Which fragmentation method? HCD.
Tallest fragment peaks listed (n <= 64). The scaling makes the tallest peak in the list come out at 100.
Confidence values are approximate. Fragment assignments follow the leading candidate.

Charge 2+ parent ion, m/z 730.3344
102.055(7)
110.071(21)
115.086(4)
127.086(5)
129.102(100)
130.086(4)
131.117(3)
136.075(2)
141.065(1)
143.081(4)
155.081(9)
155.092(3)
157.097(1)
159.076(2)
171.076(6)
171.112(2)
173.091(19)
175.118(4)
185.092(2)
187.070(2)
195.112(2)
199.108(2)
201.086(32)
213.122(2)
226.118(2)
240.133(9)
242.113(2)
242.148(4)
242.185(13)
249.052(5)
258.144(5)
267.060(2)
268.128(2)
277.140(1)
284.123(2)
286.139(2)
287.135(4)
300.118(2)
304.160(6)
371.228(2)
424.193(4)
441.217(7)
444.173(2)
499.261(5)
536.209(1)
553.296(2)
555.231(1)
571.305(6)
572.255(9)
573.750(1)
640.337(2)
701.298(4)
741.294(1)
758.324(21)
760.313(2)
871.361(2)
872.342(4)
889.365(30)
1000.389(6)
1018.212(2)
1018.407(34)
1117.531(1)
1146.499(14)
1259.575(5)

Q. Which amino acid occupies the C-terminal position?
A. Glutamate, E.

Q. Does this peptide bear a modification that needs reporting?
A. No modification to report.

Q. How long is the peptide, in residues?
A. The peptide has 12 residues.

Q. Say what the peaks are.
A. 304.16 = y2; 441.22 = y3; 572.26 = y4; 701.30 = y5; 758.32 = y6; 889.37 = y7; 1018.41 = y8; 1146.50 = y9; 573.75 = y9²⁺; 1259.58 = y10; 201.09 = b2; 571.31 = b5; 287.14 = y2-NH3; 424.19 = y3-NH3; 555.23 = y4-NH3; 741.29 = y6-NH3; 871.36 = y7-H2O; 872.34 = y7-NH3; 1000.39 = y8-H2O; 553.30 = b5-H2O; 173.09 = a2; 159.08 = internal GE-CO; 187.07 = internal GE; 240.13 = internal KE-H2O; 242.19 = internal IK; 258.14 = internal KE; 371.23 = internal EIK; 102.06 = imm E; 110.07 = imm H

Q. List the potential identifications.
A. AEIKEMGEMHRE (0.99)

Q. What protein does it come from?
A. Epithelial cell adhesion molecule (EPCAM, P16422), residues 300 to 311.

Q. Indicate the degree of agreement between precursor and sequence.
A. theoretical_mz=730.3370; error=-3.6 ppm.